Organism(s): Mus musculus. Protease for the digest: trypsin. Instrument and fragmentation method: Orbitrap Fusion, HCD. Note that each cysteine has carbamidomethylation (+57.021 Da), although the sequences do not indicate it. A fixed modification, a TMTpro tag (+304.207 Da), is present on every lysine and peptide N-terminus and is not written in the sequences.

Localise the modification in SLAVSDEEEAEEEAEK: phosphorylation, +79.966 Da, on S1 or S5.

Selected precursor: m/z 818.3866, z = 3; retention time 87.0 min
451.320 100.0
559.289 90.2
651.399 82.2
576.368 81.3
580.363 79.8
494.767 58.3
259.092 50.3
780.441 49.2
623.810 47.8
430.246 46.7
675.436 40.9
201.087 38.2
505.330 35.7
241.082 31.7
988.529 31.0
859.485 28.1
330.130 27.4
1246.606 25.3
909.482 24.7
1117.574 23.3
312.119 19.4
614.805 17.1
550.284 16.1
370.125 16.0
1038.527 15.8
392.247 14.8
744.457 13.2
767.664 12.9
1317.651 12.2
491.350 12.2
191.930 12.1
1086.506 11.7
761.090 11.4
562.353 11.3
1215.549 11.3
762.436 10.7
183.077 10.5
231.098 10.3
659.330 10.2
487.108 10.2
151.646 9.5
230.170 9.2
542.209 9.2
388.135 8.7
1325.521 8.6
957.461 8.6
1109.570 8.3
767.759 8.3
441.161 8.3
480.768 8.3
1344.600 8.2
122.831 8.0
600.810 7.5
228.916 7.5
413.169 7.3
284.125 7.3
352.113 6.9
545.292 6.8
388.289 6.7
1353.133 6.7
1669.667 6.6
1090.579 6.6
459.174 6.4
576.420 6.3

The site of modification is S5; the peptide is SLAVS(+79.97)DEEEAEEEAEK. Looking at b_2 at 505.330, b_3 at 576.368 and b_4 at 675.436, the match is with S5, not with S1.

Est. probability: 99%
Explained peaks: 183.077 internal EA-H2O | 201.087 internal EA | 231.098 internal EE-CO | 241.082 internal EE-H2O | 259.092 internal EE | 312.119 internal EEA-H2O | 330.130 internal EEA | 370.125 internal EEE-H2O | 388.135 internal EEE | 392.247 b_1 | 451.320 y_1 | 459.174 internal EEEA | 505.330 b_2 | 562.353 y_2-H2O | 576.368 b_3 | 580.363 y_2 | 651.399 y_3 | 675.436 b_4 | 744.457 b_5-H3PO4 | 762.436 y_4-H2O | 780.441 y_4 | 859.485 b_6-H3PO4 | 909.482 y_5 | 957.461 b_6 | 988.529 b_7-H3PO4 | 1038.527 y_6 | 1086.506 b_7 | 1109.570 y_7 | 1117.574 b_8-H3PO4 | 1215.549 b_8 | 1246.606 b_9-H3PO4 | 1317.651 b_10-H3PO4 | 1344.600 b_9